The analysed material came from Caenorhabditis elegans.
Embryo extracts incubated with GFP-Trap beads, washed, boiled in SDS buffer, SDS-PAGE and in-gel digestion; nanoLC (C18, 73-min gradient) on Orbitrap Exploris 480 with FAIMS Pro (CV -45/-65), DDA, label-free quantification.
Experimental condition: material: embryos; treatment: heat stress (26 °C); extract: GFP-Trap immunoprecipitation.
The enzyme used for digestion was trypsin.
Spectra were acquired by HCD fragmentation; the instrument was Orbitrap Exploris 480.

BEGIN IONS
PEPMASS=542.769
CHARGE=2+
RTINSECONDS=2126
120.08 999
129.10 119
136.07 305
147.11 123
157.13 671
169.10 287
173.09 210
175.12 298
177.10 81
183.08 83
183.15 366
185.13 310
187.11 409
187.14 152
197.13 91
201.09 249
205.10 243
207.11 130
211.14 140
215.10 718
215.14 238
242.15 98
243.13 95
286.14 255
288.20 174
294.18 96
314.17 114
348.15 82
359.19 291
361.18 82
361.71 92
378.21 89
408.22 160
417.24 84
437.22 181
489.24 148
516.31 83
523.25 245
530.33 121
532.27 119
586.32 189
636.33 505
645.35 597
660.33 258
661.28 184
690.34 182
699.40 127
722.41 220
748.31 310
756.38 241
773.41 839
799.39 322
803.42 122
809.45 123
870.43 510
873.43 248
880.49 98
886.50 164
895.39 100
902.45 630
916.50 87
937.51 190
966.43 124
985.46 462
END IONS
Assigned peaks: 147.11 is y1; 294.18 is y2; 408.22 is y3; 523.25 is y4; 636.33 is y5; 799.39 is y6; 870.43 is y7; 985.46 is y8; 215.10 is b2; 286.14 is b3; 129.10 is y1-H2O; 187.11 is a2; 120.08 is Imm-F; 136.07 is Imm-Y
Potential peptides:
1) VDAYLDNFK 99%
Modifications: none; Monoisotopic mass: 1083.5237 Da; Explained intensity: 33%; Bond coverage: 8 of 8; From protein: Nuclear pore complex protein 15 (npp-15, P34343); Measured neutral mass: 1083.523 Da